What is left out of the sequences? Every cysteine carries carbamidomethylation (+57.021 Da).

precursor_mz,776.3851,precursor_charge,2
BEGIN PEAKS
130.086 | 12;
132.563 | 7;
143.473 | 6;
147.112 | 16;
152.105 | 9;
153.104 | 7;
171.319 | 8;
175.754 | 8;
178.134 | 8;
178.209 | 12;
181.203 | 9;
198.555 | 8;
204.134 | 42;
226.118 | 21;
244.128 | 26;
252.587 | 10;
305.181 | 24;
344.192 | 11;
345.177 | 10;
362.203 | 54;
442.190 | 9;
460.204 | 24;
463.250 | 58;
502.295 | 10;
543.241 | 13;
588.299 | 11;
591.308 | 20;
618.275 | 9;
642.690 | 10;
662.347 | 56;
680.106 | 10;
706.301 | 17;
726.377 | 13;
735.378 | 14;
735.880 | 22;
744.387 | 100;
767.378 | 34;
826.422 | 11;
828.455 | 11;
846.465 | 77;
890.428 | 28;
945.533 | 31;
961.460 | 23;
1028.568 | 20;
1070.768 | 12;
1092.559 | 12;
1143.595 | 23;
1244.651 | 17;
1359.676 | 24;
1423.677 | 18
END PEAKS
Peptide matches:
- KDTDM(ox)VALAQTGTGK, 99%
Mods: oxidation on M5
Formula: C63H110N18O25S
Precursor mass error: -3.5 ppm
Intensity explained: 80%
Cleavages seen: 13 of 14
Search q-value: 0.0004
Protein's organism: Flavobacterium johnsoniae
Observed mass: 1550.756 Da
Residues the ladder does not order: A7-L8
Matched peaks:
- 130.086: y1-NH3
- 147.112: y1
- 204.134: y2
- 226.118: b2-H2O
- 244.128: b2
- 305.181: y3
- 344.192: y4-H2O
- 345.177: b3
- 362.203: y4
- 442.190: b4-H2O
- 460.204: b4
- 463.250: y5
- 543.241: b5-CH4SO
- 591.308: y6
- 662.347: y7
- 706.301: b6
- 744.387: precursor-CH4SO²⁺
- 767.378: precursor-H2O²⁺
- 828.455: y9-H2O
- 846.465: y9
- 890.428: b8
- 945.533: y10
- 961.460: b9
- 1028.568: y11-CH4SO
- 1092.559: y11
- 1143.595: y12-CH4SO
- 1244.651: y13-CH4SO
- 1359.676: y14-CH4SO
- 1423.677: y14

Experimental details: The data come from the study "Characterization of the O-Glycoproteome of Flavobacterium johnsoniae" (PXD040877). The origin of the sample is Flavobacterium johnsoniae UW101. The sample: strain: UW101; extract: SDS-PAGE gel bands, trypsin digest. The protease here was trypsin. Acquisition was done on Orbitrap Fusion Lumos.